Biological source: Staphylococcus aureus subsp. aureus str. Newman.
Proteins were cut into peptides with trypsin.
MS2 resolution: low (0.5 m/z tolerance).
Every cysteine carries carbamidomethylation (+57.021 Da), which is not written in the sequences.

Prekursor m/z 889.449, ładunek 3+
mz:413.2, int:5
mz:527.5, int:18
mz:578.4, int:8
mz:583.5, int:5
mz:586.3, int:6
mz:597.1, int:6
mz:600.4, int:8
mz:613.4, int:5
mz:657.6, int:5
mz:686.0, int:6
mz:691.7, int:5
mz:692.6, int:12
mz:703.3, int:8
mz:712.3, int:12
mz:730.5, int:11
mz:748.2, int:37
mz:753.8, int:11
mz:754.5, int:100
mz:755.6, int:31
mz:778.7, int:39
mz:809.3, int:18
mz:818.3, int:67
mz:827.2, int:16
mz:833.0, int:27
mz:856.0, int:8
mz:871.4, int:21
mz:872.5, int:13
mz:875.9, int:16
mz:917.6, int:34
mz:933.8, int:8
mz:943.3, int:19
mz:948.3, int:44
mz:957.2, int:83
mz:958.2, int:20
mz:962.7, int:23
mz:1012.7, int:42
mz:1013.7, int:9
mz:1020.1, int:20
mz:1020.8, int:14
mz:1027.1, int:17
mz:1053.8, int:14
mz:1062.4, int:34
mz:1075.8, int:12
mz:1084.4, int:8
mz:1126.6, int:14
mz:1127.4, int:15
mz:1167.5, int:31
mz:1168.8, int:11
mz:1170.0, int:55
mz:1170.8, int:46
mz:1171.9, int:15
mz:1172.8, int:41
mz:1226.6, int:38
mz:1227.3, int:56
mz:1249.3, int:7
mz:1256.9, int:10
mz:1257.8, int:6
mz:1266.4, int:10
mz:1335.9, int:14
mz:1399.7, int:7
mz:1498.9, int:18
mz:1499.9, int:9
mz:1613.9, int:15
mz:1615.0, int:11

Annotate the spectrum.
600.4 → y5
754.5 → y7 +PG
917.6 → y8 +Y
1053.8 → y9 +K[Label:13C(6)15N(2)]
527.5 → y9²⁺
1168.8 → y10 +D
748.2 → y12²⁺ +YY
1062.4 → y17²⁺
1126.6 → y18²⁺ +E
1170.0 → y19²⁺ +S
1226.6 → y20²⁺ +L
818.3 → y20³⁺
856.0 → y21³⁺ +L
1172.8 → b10
1335.9 → b11 +Y
1498.9 → b12 +Y
1613.9 → b13 +D
875.9 → b14²⁺ +K[Label:13C(6)15N(2)]
957.2 → b15²⁺ +Y
1256.9 → b21²⁺
583.5 → y5-NH3
948.3 → b15-H2O²⁺
755.6 → y7+i
1499.9 → b12+i
1615.0 → b13+i

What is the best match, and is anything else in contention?
1. TLLSEAEFR[Label:13C(6)15N(4)]DYYDK[Label:13C(6)15N(2)]YPGQFVAK[Label:13C(6)15N(2)] 99%

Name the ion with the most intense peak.
At m/z 754.5: y7, corresponding to the last 7 residues (PGQFVAK), charge 1+.

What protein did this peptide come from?
DNA-directed RNA polymerase subunit beta' (rpoC, P0C1T4), residues 148 to 169; the same sequence is also encoded elsewhere (other genes: 2).

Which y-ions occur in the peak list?
y5, y7, y8, y9, y10, y12, y17, y18, y19, y20 and y21.

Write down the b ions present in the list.
b10, b11, b12, b13, b14, b15 and b21.